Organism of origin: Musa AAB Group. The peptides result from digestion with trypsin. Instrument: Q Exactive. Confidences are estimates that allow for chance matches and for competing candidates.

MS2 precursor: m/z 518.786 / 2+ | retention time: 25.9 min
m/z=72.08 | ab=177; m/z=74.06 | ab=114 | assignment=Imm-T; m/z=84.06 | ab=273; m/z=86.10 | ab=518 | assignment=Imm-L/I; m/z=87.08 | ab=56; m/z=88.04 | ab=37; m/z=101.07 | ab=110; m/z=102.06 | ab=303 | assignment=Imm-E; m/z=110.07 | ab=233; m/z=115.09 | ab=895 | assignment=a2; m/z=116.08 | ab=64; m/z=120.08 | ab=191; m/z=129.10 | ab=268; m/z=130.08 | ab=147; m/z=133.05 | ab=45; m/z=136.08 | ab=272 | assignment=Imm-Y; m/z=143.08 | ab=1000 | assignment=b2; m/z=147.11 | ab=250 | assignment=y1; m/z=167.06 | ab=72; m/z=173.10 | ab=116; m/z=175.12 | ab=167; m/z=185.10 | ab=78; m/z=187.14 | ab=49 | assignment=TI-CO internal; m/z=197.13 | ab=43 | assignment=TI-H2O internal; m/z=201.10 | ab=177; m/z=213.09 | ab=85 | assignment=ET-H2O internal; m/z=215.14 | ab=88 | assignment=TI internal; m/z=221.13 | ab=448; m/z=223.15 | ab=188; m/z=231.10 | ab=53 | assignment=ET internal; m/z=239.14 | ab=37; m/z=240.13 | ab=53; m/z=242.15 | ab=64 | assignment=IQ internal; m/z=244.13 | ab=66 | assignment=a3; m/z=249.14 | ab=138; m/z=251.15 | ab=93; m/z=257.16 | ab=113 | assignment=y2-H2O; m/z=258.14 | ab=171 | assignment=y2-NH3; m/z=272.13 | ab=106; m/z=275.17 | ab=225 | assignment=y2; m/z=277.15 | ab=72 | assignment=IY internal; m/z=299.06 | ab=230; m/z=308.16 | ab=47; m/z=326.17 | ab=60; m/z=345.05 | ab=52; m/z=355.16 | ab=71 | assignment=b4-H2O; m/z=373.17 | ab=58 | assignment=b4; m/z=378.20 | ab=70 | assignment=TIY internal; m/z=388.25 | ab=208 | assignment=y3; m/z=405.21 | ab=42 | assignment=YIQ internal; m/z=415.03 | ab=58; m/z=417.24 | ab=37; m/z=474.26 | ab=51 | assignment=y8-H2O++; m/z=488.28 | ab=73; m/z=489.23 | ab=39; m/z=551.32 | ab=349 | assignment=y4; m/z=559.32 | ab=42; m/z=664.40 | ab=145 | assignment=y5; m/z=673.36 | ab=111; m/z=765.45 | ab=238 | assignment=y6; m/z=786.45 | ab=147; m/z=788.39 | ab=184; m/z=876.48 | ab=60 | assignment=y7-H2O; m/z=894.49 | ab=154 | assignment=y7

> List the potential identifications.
{"AAETIYIQK": "99%"}